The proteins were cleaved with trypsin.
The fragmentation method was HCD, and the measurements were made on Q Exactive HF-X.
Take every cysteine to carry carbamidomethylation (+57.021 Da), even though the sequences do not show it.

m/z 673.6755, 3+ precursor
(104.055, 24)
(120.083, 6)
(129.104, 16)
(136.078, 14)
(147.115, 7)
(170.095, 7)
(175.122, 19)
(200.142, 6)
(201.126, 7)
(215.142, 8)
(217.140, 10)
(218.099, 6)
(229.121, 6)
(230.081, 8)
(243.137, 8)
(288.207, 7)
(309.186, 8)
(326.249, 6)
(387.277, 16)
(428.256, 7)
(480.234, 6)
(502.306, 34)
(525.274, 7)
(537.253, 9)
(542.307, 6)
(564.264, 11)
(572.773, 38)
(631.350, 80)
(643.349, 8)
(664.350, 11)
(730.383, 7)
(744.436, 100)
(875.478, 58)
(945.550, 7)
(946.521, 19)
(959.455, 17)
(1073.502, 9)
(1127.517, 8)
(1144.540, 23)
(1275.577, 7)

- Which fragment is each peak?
    175.12 y1 +R
  288.21 y2 +I
  387.28 y3 +V
  502.31 y4 +D
  631.35 y5 +E
  744.44 y6 +L
  875.48 y7 +M
  946.52 y8 +A
  200.14 b2 +KA
  428.26 b4 +DL
  643.35 b6 +NT
  730.38 b7 +S
  959.46 b9 +ND
  480.23 b9^2
  1073.50 b10 +N
  537.25 b10^2
  1144.54 b11 +A
  572.77 b11^2
  1275.58 b12 +M
  525.27 b5-NH3
  1127.52 b11-NH3
  564.26 b11-NH3^2
  201.13 DL-CO internal
  215.14 LE-CO internal
  229.12 DL internal
  230.08 ND internal
  243.14 LE internal
  104.06 M immonium

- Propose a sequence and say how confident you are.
  KADLNTSNDNAMLEDVIR (very strong, 99%)

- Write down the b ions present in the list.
  b2, b4, b6, b7, b9, b10, b11 and b12.

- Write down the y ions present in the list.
  y1, y2, y3, y4, y5, y6, y7 and y8.

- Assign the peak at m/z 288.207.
  m/z 288.207 represents y2, namely the last 2 residues (IR), charge 1+.

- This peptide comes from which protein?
  Formate acetyltransferase (pflB, A0A2X0QM41, Brochothrix thermosphacta), residues 203 to 220 (other genes whose proteins hold it: 1).